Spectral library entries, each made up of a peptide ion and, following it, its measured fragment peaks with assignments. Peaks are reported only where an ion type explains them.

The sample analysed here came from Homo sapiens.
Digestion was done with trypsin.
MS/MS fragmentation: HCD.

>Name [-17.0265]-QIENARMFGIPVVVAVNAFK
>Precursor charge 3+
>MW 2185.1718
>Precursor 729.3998
102.055,4 [imm(E)]
104.053,3 [imm(M)]
120.081,23 [imm(F)]
129.102,6 [y1-H2O]
130.087,5 [y1-NH3]
143.118,9 [internal GI-CO]
147.113,11 [y1]
171.113,3 [internal GI]
171.150,8 [internal VV-CO]
197.129,69 [a2]
199.145,6 [internal VV]
225.124,3 [b2]
270.182,4 [internal VVA]
285.156,6 [internal AVN]
294.181,7 [y2]
296.197,32 [internal PVV]
348.178,3 [b6^2]
356.193,7 [internal AVNA]
365.219,6 [y3]
395.266,9 [internal PVVV]
466.303,8 [internal PVVVA]
479.262,14 [y4]
515.742,5 [b9^2]
522.317,37 [y10^2]
539.242,4 [b5]
565.370,3 [internal PVVVAV]
578.330,17 [y5]
649.368,39 [y6]
678.320,3 [b6-NH3]
695.345,9 [b6]
748.436,50 [y7]
809.357,3 [b7-NH3]
826.387,10 [b7]
847.504,66 [y8]
945.456,3 [a8]
946.577,16 [y9]
973.456,6 [b8]
1002.479,4 [a9]
1030.479,82 [b9]
1043.626,47 [y10]
1115.568,55 [a10]
1143.563,100 [b10]
1339.688,8 [b12]
//
How sure: 99%

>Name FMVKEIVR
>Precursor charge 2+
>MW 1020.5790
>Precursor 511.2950
120.081,38 [imm(F)]
175.118,33 [y1]
185.164,6 [internal IV-CO]
213.159,4 [internal IV]
215.139,4 [internal EI-CO]
228.170,13 [internal VK]
231.114,6 [internal MV]
240.134,3 [internal KE-H2O]
243.133,3 [internal EI]
251.120,96 [a2]
257.159,6 [y2-NH3]
258.144,3 [internal KE]
274.186,9 [y2]
279.115,48 [b2]
314.193,10 [y5-NH3^2]
322.707,12 [y5^2]
357.212,4 [internal VKE]
372.241,8 [y6^2]
387.270,31 [y3]
437.762,9 [y7^2]
470.297,5 [internal VKEI]
498.300,8 [y4-H2O]
516.312,72 [y4]
627.383,6 [y5-NH3]
635.325,2 [b5]
644.406,93 [y5]
726.452,6 [y6-NH3]
743.475,100 [y6]
874.517,12 [y7]
//
How sure: 99%

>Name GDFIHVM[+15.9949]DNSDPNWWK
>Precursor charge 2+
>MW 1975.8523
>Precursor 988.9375
120.081,15 [imm(F)]
147.113,7 [y1]
159.092,7 [imm(W)]
213.087,27 [internal DP]
320.125,18 [b3]
333.193,22 [y2]
542.276,7 [a5]
570.270,43 [b5]
641.339,8 [a6]
669.335,48 [b6]
730.369,100 [y5]
772.835,64 [y12^2]
902.917,27 [y14^2]
915.394,16 [y7-NH3]
915.878,7 [b15^2]
979.926,40 [precursor-H2O^2]
980.425,62 [precursor-NH3^2]
1046.470,8 [y8]
1161.498,7 [y9]
1247.506,63 [b11]
1308.543,23 [y10]
1407.596,20 [y11]
1544.675,15 [y12]
//
How sure: 99%

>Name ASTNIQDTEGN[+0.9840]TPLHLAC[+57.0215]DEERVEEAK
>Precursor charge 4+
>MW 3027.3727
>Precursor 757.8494
198.087,11 [internal TN-H2O]
200.139,37 [y2-H2O]
211.144,15 [internal PL]
216.098,44 [internal TN]
218.150,46 [y2]
242.113,25 [b3-H2O]
242.149,14 [internal IQ]
244.092,12 [internal QD]
356.156,28 [b4-H2O]
374.167,31 [b4]
459.255,14 [a5]
470.224,28 [b5-NH3]
487.250,39 [b5]
495.253,14 [y8^2]
599.295,28 [y15^3]
632.976,35 [y16^3]
690.327,43 [y18^3]
724.836,28 [y12^2]
725.338,30 [y12^2 isotope]
733.338,14 [y19^3]
767.020,42 [y20^3]
793.371,59 [y13^2]
805.367,75 [y21^3]
848.048,76 [y22^3]
885.745,29 [y23^3]
898.435,82 [y15^2]
948.956,55 [y16^2]
1006.470,33 [y17^2]
1034.982,100 [y18^2]
1099.500,45 [y19^2]
1150.032,38 [y20^2]
1207.551,49 [y21^2]
//
How sure: 99%